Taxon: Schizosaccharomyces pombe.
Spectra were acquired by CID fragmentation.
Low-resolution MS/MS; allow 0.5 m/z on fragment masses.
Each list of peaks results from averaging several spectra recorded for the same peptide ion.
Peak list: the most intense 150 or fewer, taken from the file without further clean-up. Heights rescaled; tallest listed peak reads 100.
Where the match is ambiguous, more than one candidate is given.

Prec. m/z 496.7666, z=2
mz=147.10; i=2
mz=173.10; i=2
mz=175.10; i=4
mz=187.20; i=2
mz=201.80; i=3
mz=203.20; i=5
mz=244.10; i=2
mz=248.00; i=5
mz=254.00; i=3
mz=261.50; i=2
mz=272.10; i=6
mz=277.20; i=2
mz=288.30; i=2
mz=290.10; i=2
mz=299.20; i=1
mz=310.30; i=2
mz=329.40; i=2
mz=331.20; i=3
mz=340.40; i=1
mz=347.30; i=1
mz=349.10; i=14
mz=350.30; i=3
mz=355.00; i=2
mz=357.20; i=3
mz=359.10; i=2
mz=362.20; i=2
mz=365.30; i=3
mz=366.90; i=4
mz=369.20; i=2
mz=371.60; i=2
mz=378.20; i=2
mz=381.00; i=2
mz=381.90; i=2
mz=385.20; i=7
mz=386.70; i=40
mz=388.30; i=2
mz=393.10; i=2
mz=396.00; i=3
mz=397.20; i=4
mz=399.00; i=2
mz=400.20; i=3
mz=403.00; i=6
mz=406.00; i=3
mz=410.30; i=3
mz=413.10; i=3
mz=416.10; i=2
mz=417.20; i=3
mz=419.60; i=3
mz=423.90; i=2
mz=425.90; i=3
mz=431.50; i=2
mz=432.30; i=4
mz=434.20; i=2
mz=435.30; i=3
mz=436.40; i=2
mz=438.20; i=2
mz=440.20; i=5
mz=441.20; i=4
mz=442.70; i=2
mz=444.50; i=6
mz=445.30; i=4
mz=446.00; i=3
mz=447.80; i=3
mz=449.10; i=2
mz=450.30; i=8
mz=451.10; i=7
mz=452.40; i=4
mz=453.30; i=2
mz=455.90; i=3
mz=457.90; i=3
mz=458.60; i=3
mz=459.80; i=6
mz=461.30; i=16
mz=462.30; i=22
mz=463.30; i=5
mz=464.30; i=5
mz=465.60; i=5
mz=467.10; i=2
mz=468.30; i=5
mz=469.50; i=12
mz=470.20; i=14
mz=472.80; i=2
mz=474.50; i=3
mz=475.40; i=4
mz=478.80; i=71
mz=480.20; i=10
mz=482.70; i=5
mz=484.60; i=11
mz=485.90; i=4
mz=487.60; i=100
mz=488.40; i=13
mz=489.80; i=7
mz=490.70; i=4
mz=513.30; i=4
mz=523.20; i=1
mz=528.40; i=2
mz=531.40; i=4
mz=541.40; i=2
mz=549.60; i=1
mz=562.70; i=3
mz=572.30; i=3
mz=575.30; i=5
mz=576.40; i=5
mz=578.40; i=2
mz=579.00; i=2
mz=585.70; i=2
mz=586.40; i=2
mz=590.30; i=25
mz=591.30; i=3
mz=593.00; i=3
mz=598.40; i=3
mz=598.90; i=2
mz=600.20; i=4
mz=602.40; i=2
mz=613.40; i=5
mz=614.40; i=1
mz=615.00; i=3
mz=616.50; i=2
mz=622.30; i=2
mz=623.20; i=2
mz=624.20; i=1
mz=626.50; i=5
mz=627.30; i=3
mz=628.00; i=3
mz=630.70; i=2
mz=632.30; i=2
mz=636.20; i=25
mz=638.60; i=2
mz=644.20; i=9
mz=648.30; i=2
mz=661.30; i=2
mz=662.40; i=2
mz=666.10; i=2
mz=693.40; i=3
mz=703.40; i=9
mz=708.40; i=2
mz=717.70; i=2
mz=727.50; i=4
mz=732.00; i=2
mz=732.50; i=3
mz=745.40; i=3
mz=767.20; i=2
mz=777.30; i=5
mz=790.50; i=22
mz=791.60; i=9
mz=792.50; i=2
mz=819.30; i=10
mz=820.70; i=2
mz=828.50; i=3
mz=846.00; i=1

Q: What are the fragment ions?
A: 349.10 [y3 +TTK] | 462.30 [y4 +L] | 590.30 [y5 +Q] | 703.40 [y6 +L] | 790.50 [y7 +S] | 644.20 [b6] | 745.40 [b7 +T] | 386.70 [y7-H2O++] | 272.10 [b3-H2O] | 487.60 [prec-H2O++] | 350.30 [y3 isotope] | 463.30 [y4 isotope] | 591.30 [y5 isotope] | 791.60 [y7 isotope]

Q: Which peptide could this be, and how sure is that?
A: DSSLQLTTK, secure